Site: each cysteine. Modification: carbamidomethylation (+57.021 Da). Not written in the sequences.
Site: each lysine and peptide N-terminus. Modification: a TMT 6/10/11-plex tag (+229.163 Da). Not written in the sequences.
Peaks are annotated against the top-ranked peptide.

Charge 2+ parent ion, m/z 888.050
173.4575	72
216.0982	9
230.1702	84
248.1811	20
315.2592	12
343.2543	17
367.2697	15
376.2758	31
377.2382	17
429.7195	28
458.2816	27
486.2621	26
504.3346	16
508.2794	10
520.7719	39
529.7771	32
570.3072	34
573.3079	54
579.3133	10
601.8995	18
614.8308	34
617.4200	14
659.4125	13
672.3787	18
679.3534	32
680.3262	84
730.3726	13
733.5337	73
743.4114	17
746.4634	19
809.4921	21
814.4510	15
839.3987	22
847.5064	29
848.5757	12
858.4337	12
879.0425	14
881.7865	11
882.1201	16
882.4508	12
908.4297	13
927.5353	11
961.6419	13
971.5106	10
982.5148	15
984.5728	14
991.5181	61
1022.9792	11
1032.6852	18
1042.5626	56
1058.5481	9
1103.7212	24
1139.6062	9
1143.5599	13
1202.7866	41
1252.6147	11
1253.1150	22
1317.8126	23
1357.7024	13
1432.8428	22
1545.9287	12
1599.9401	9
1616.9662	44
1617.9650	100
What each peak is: 376.2758 is y1 | 733.5337 is y2 | 961.6419 is y4 | 1032.6852 is y5 | 1103.7212 is y6 | 1202.7866 is y7 | 601.8995 is y7++ | 1317.8126 is y8 | 659.4125 is y8++ | 1432.8428 is y9 | 343.2543 is b1 | 458.2816 is b2 | 573.3079 is b3 | 672.3787 is b4 | 743.4114 is b5 | 814.4510 is b6 | 927.5353 is b7 | 1042.5626 is b8 | 315.2592 is a1 | 879.0425 is prec-H2O++ | 230.1702 is whole tag
Ranking:
* IDDVAALDKK [almost certain]
PTMs: only the fixed ones
Elemental formula: C71[13C]12H142N15[15N]3O23
Monoisotopic mass: 1774.0809 Da
Share of listed intensity explained: 37%
Bond coverage: 9 of 9
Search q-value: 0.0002
Source protein: Glycogen phosphorylase, liver form (PYGL, P06737)
Location: 716-725
Observed mass: 1774.085 Da

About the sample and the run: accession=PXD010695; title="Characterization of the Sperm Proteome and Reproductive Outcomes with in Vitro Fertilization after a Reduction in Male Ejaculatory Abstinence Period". The material is from Homo sapiens. Sample conditions: material: sperm from semen; clinical group: normal. Proteolytic enzyme: trypsin. Which instrument and fragmentation? Orbitrap Fusion and HCD.